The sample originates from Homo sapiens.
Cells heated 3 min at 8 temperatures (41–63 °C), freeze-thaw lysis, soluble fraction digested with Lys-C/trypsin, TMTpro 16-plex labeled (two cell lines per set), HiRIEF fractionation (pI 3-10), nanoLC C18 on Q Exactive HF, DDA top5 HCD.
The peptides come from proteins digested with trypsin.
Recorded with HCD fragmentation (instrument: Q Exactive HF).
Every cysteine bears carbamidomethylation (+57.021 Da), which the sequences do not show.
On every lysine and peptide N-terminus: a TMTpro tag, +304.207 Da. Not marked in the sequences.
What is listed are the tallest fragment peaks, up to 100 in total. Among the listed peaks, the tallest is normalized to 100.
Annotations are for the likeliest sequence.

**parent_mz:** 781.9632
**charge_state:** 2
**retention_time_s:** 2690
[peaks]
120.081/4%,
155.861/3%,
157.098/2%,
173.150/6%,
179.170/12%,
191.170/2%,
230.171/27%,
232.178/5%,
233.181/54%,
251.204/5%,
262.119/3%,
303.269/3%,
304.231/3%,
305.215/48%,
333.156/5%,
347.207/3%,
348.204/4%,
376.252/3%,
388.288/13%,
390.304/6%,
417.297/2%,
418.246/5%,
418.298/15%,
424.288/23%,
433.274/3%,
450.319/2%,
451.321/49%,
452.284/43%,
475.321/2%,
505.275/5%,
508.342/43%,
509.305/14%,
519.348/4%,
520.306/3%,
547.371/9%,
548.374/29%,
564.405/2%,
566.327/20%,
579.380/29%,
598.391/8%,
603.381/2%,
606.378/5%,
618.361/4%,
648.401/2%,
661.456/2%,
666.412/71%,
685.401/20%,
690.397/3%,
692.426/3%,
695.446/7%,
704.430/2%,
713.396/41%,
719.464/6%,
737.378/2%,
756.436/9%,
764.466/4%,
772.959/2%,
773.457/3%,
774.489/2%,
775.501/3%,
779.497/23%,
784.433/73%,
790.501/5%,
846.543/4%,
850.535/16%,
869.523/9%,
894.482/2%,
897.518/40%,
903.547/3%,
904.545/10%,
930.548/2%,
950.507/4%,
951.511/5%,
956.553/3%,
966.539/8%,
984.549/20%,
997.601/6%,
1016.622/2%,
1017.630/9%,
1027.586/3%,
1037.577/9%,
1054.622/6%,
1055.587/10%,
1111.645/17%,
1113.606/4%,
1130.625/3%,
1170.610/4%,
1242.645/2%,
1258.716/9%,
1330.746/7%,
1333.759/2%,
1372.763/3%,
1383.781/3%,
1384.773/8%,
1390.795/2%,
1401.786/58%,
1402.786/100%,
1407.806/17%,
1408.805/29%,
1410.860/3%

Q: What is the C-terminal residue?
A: Lysine, i.e. K.

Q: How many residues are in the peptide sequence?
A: It contains 10 residues.

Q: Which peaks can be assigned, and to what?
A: 784.433 -> b5 | 666.412 -> y4 | 451.321 -> y1 | 305.215 -> intact tag | 508.342 -> y2 | 452.284 -> b1 | 713.396 -> b4 | 897.518 -> b6 | 579.380 -> y3 | 424.288 -> a1 | 779.497 -> y5 | 685.401 -> a4 | 984.549 -> b7 | 566.327 -> b3 | 1111.645 -> y9 | 850.535 -> y6 | 509.305 -> b2 | 1055.587 -> b8 | 869.523 -> a6 | 756.436 -> a5 | 1037.577 -> b8-H2O | 966.539 -> b7-H2O | 1054.622 -> y8 | 997.601 -> y7 | 333.156 -> internal-GGFA | 120.081 -> Imm-F | 262.119 -> internal-GGF | 773.457 -> precursor-NH3^2+ | 1027.586 -> a8 | 956.553 -> a7 | 648.401 -> y4-H2O | 772.959 -> precursor-H2O^2+

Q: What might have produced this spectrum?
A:
  FGGFAISAGK | 99%

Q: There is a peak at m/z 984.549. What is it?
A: What appears at m/z 984.549 is b7, namely the first 7 residues (FGGFAIS), charge 1+.

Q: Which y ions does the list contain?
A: y1, y2, y3, y4, y5, y6, y7, y8 and y9.